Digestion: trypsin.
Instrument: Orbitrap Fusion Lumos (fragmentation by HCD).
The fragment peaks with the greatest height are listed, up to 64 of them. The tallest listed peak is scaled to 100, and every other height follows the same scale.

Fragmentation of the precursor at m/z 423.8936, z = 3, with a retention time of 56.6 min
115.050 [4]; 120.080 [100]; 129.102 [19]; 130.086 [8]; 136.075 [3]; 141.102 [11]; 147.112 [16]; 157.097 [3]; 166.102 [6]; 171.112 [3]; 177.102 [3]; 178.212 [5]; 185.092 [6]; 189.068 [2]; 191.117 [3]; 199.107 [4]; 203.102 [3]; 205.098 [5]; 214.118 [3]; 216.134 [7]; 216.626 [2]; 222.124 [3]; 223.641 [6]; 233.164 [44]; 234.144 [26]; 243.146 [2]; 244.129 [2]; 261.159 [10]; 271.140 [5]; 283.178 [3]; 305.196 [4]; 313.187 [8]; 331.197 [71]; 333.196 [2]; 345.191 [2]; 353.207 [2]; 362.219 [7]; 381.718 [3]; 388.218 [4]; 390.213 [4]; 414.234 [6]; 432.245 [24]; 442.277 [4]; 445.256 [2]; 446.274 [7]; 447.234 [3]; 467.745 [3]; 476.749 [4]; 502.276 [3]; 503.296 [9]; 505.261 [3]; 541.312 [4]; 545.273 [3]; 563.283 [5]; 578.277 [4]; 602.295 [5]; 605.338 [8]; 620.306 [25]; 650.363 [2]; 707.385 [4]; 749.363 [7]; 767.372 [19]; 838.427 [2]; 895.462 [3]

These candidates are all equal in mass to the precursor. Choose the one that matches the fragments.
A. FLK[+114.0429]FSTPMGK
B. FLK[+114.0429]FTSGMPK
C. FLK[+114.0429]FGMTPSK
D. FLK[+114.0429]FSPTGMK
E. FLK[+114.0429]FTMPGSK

Candidate C.

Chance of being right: 0.99
Fragment assignments: y1 147.11, y2 234.14, y3 331.20, y3^2 166.10, y4 432.25, y4^2 216.63, y5 563.28, y6 620.31, y7 767.37, y8^2 505.26, b2 261.16, b3 503.30, b4 650.36, b5 707.39, b6 838.43, y1-H2O 129.10, y1-NH3 130.09, y2-H2O 216.13, y3-H2O 313.19, y3-H2O^2 157.10, y4-H2O 414.23, y5-H2O 545.27, y6-H2O 602.30, y7-H2O 749.36, b2-H2O 243.15, b5-H2O^2 345.19, a2 233.16, internal TP-CO 171.11, internal FG-CO 177.10, internal PS 185.09, internal GM 189.07, internal TP 199.11, internal FG 205.10, internal K[+114.0429]F-CO 362.22, internal K[+114.0429]F 390.21, internal K[+114.0429]FG 447.23, internal K[+114.0429]FGM 578.28, imm. F 120.08